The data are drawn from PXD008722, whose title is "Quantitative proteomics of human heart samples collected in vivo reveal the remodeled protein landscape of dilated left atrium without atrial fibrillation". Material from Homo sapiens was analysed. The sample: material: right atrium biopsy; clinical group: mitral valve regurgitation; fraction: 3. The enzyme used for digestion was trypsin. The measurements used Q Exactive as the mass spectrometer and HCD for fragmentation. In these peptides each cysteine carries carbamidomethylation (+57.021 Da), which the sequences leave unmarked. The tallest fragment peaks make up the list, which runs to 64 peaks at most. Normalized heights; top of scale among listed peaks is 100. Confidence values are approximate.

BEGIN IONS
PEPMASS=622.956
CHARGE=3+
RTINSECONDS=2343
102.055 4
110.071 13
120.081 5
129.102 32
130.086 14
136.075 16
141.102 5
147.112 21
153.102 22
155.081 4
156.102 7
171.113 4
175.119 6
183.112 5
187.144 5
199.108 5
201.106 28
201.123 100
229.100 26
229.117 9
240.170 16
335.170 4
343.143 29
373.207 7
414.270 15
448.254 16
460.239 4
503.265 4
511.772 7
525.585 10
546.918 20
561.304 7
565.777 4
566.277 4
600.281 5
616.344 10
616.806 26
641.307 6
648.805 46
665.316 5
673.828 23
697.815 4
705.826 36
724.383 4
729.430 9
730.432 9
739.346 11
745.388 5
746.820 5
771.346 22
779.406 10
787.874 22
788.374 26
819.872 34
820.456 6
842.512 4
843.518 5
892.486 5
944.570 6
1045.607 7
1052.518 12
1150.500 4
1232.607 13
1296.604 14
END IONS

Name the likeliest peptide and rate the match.
1. DIPMNPM(ox)CIYRSPEK, 99%

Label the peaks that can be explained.
a(2) at 201.12, y(10)++ at 648.81, y(11)++ at 705.83, y(13)++ at 819.87, y(1)-H2O at 129.10, internal PMN at 343.14, internal PM-CO at 201.11, y(10)-CH4SO++ at 616.81, y(13)-CH4SO++ 13C at 788.37, internal PM at 229.10, y(11)-CH4SO++ at 673.83, y(12)++ at 771.35, y(13)-CH4SO++ at 787.87, y(1) at 147.11, y(13)+++ at 546.92, Y immonium at 136.08, y(1)-NH3 at 130.09, y(10) at 1296.60, y(10)-CH4SO at 1232.61, y(8) at 1052.52, y(12)-CH4SO++ at 739.35, y(5) at 616.34, y(6) at 779.41, b(2) at 229.12, y(3) at 373.21, y(9)++ at 600.28, y(7) at 892.49, E immonium at 102.06, y(4) at 460.24